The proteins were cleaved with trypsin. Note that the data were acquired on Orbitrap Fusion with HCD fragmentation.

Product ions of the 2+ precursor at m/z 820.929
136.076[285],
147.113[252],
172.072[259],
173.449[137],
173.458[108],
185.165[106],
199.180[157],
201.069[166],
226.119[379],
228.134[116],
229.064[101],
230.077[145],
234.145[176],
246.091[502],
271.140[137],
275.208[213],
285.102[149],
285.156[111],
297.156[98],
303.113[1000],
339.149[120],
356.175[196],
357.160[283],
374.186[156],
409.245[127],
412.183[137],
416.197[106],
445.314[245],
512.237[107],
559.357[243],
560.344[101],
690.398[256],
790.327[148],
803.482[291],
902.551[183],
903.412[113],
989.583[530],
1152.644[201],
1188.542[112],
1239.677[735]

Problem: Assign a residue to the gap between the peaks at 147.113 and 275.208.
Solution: A gap of 128.095 fits lysine (K), residue mass 128.095.

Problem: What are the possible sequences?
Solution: MNGVSYSVLMNGLKK
Match probability: 0.99

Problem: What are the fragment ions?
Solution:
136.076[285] imm Y,
147.113[252] y1,
172.072[259] NG internal,
173.449[137] unassigned,
173.458[108] unassigned,
185.165[106] unassigned,
199.180[157] unassigned,
201.069[166] unassigned,
226.119[379] unassigned,
228.134[116] unassigned,
229.064[101] b2-NH3,
230.077[145] unassigned,
234.145[176] unassigned,
246.091[502] b2,
271.140[137] NGV internal,
275.208[213] y2,
285.102[149] b3-H2O,
285.156[111] NGL internal,
297.156[98] unassigned,
303.113[1000] b3,
339.149[120] unassigned,
356.175[196] unassigned,
357.160[283] unassigned,
374.186[156] unassigned,
409.245[127] unassigned,
412.183[137] unassigned,
416.197[106] LMNG internal,
445.314[245] y4,
512.237[107] unassigned,
559.357[243] y5,
560.344[101] unassigned,
690.398[256] y6,
790.327[148] unassigned,
803.482[291] y7,
902.551[183] y8,
903.412[113] unassigned,
989.583[530] y9,
1152.644[201] y10,
1188.542[112] unassigned,
1239.677[735] y11
Probably mixed in: IIPQADVLYDYDSK (2+, m/z 820.42): y2 234.15, y4 512.24, y6 790.33, y7 903.41, y10 1188.54